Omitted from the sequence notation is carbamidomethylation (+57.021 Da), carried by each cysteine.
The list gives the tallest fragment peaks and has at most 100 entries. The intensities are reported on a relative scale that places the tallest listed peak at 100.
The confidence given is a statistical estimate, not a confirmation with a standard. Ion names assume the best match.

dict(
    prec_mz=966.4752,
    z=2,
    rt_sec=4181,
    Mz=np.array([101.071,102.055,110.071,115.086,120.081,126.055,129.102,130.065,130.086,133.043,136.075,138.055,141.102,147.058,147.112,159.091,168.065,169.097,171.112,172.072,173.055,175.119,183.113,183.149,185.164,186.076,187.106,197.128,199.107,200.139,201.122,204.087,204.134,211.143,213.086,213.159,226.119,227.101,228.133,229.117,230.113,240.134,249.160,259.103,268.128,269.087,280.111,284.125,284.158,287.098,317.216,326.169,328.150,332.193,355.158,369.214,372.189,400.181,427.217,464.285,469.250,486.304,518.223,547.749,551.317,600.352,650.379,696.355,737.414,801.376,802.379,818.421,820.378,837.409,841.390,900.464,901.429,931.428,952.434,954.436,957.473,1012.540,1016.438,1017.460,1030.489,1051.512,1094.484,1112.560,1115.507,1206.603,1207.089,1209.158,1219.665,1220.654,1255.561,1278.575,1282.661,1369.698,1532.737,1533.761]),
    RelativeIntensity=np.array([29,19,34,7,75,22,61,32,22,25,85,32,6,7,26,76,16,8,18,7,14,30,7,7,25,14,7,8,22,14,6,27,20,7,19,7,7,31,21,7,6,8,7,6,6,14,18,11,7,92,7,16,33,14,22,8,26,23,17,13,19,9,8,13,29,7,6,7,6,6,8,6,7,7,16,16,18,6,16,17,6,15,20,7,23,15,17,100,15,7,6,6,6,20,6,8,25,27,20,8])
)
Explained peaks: 147.112 (y1+ +K), 204.134 (y2+ +G), 317.216 (y3+ +L), 464.285 (y4+ +F), 551.317 (y5+ +S), 650.379 (y6+ +V), 737.414 (y7+ +S), 1112.560 (y10+ +PDY), 1282.661 (y12+ +GL), 1369.698 (y13+ +S), 1532.737 (y14+ +Y), 173.055 (b2+ +DG), 287.098 (b3+ +N), 400.181 (b4+ +I), 820.378 (b8+), 129.102 (y1-H2O+), 130.086 (y1-NH3+), 187.106 (y2-NH3+), 269.087 (b3-H2O+), 802.379 (b8-H2O+), 259.103 (a3+), 372.189 (a4+), 957.473 (parent-H2O++), 326.169 (internal LPD), 120.081 (imm. F), 136.075 (imm. Y)
Rank 1: DGNIYSGLPDYSVSFLGK
Estimated probability: 0.99
Modifications: none; Chemical formula: C88H130N20O29; Protein's organism: Homo sapiens

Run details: Sample origin: Homo sapiens. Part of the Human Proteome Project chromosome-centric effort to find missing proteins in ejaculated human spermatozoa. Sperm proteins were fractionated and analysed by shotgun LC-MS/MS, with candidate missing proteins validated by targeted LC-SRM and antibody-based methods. Sample details: material: ejaculated spermatozoa. The digest was prepared with trypsin. The spectra were recorded with HCD fragmentation.